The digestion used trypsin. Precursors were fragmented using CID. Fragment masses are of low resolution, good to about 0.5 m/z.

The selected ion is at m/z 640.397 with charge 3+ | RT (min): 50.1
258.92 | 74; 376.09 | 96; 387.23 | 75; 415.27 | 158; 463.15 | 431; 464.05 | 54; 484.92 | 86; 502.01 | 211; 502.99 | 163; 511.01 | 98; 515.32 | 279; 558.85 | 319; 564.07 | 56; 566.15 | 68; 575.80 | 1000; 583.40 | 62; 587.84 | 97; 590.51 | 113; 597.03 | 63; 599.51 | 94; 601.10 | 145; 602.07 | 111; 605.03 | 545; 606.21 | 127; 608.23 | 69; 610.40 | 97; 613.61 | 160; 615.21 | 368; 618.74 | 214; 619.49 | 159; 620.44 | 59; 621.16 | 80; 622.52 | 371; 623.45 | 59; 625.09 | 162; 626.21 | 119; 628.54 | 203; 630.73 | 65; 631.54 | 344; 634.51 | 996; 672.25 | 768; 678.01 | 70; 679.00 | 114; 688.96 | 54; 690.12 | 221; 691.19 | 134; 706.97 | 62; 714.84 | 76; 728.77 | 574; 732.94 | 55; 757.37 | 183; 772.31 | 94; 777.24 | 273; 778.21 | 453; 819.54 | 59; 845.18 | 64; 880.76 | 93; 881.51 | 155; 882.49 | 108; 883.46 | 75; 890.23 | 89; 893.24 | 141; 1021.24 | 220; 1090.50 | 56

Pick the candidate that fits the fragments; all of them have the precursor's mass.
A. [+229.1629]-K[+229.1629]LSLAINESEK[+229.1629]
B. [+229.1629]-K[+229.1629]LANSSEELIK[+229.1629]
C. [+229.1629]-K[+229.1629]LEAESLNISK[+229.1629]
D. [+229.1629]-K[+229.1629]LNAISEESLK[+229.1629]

Candidate C, [+229.1629]-K[+229.1629]LEAESLNISK[+229.1629]. Matched b and y ions by option: 5 for A, 5 for B, 14 for C and 6 for D.

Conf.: 99%
Fragment annotation: y1 at 376.09, b3^2+ at 415.27, y2 at 463.15, y2 13C at 464.05, b5^2+ at 515.32, b6^2+ at 558.85, y9^2+ at 610.40, b7^2+ at 615.21, p-H2O^3+ at 634.51, b9^2+ at 728.77, b10^2+ at 772.31, y8 at 1090.50